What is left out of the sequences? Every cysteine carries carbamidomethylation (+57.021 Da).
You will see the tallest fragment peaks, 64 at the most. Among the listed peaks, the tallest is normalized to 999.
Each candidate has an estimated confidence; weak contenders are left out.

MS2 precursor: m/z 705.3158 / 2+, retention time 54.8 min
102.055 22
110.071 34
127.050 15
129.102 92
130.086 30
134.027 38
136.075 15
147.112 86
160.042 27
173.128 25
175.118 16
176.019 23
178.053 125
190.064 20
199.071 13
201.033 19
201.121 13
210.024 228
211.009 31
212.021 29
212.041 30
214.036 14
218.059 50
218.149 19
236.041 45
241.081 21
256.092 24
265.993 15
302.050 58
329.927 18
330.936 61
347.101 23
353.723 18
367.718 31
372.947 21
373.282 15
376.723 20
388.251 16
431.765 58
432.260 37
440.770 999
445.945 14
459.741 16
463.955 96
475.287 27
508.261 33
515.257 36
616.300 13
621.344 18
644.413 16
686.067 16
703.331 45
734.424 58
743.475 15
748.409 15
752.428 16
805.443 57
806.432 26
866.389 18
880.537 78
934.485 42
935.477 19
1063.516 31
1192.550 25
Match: GCEEEGSSVSGLAK (good)
PTMs: only the fixed ones | Molecular formula: C55H92N16O25S | Monoisotopic mass: 1408.6140 Da | Error: +2.1 ppm | Explained intensity: 18% | Source protein: Clustered mitochondria protein homolog (Cluh, Q5SW19) | Precursor neutral mass: 1408.617 Da
Marked peaks: {"102.055": "immonium E", "129.102": "y1-H2O", "130.086": "y1-NH3", "147.112": "y1", "190.064": "a2", "201.121": "y2-NH3", "218.059": "b2", "218.149": "y2", "347.101": "b3", "388.251": "y4", "475.287": "y5", "748.409": "y8", "805.443": "y9", "934.485": "y10", "1063.516": "y11", "1192.550": "y12"}

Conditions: Species listed for the study: Homo sapiens and Mus musculus. The digestion used trypsin. Measurements were performed with Q Exactive as the instrument.